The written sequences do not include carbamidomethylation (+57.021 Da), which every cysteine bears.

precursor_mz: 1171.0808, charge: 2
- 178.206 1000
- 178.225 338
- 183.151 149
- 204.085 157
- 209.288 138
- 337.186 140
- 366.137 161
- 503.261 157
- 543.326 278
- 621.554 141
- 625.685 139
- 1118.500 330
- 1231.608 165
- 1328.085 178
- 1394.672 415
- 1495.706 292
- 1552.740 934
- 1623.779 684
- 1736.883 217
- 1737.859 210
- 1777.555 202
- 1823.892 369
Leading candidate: GPISYSLAGTYICEATNPIGTR
How sure: 0.90
Modifications: only the fixed ones
Chemical formula: C102H161N27O34S
Calculated monoisotopic mass: 2340.1420 Da
Error: +2.2 ppm
Intensity explained: 48%
Cleavages seen: 7 of 21
Organism: Macaca mulatta
Annotated peaks:
mz,ion
337.186,b4-H2O
543.326,y5
1231.608,y11
1394.672,y12
1495.706,y13
1552.740,y14
1623.779,y15
1823.892,y17

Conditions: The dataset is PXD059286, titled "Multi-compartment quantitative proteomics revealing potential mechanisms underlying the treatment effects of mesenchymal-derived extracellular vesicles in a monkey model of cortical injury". The origin of the sample is Macaca mulatta. The sample: material: depleted plasma; health: cortical injury of primary motor cortex; time: 14 days after injury (before second infusion). Protease used: trypsin. How were the spectra acquired? On Orbitrap Fusion Lumos, using HCD.